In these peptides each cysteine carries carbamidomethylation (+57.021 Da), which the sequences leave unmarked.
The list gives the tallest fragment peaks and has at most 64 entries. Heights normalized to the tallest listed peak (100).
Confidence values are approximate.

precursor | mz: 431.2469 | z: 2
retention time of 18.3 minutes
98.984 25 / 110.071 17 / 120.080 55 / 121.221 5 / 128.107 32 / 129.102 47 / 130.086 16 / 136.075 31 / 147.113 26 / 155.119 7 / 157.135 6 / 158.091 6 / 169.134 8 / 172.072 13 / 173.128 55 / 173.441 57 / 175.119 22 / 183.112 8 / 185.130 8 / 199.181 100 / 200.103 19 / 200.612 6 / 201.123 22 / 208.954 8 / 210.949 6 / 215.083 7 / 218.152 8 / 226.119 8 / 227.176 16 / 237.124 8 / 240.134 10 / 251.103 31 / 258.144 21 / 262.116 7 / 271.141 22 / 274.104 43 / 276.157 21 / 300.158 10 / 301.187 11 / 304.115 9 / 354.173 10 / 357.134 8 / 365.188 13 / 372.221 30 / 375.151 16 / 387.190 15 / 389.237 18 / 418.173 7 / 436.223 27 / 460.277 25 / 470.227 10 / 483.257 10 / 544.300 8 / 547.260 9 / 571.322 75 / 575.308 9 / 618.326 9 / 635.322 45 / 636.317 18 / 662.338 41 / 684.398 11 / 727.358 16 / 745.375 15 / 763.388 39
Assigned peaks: {"129.102": "y1-H2O", "130.086": "y1-NH3", "147.113": "y1", "199.181": "a2", "201.123": "y2-NH3", "218.152": "y2", "227.176": "b2", "271.141": "int(AQA)", "301.187": "y3-CH4SO", "365.188": "y3", "436.223": "y4", "547.260": "y5-NH3", "571.322": "y6-CH4SO", "635.322": "y6"}
Hits:
#1 LIAQAM(+15.99)AK, very high
Mods: oxidation on M6
Calculated monoisotopic mass: 860.4790 Da
Bonds covered: 5 of 7
Taxon: Fusobacterium nucleatum

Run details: Species of origin: Fusobacterium nucleatum subsp. nucleatum ATCC 23726. The sample: strain: ATCC 23726. The peptides come from proteins digested with trypsin. Spectra from Orbitrap Fusion, fragmentation method HCD.